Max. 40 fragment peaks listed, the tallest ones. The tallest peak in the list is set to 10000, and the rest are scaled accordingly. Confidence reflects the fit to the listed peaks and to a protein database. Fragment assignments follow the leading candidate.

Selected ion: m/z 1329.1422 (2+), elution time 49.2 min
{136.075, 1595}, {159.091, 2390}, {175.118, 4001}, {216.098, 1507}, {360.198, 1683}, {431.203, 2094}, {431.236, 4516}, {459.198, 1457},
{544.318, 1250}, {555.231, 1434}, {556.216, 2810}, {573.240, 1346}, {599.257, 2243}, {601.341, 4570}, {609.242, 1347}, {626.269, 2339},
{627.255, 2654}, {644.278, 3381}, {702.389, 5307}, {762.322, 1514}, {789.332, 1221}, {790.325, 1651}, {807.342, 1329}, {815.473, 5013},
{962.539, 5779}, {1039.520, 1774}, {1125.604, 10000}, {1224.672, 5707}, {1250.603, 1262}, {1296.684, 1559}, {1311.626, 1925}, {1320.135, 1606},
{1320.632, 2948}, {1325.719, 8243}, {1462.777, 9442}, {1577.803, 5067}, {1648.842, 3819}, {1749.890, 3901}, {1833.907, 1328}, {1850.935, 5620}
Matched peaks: {"136.08": "imm Y", "159.09": "imm W", "175.12": "y1", "216.10": "b3", "360.20": "y3", "431.20": "a5", "431.24": "y4", "459.20": "b5", "544.32": "y5", "555.23": "b6-H2O", "556.22": "b6-NH3", "573.24": "b6", "601.34": "y6", "626.27": "b7-H2O", "627.26": "b7-NH3", "644.28": "b7", "702.39": "y7", "789.33": "b8-H2O", "807.34": "b8", "815.47": "y8", "962.54": "y9", "1125.60": "y10", "1224.67": "y11", "1320.14": "prec-H2O(2+)", "1320.63": "prec-NH3(2+)", "1325.72": "y12", "1462.78": "y13", "1577.80": "y14", "1648.84": "y15", "1749.89": "y16", "1833.91": "y17-NH3", "1850.94": "y17"}
Best hit: TGGGWNAYTTADHTVYFLTGIAANR (prob. 99%)
Modifications: none; Elemental formula: C119H173N33O37; Monoisotopic mass: 2656.2670 Da; Error: +1.1 ppm; Share of listed intensity explained: 90%; Bonds covered: 20 of 24; Order not shown by the fragments: T1-G3, G4-W5, A23-N24

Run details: organism=Prevotella intermedia ATCC 25611 = DSM 20706. Sample conditions: strain: ATCC 25611; medium: brain-heart infusion and tryptic soy broth with hemin, vitamin K and cysteine; time: 24 h growth. The sample was digested using trypsin. Mass spectrometer: Orbitrap Fusion Lumos.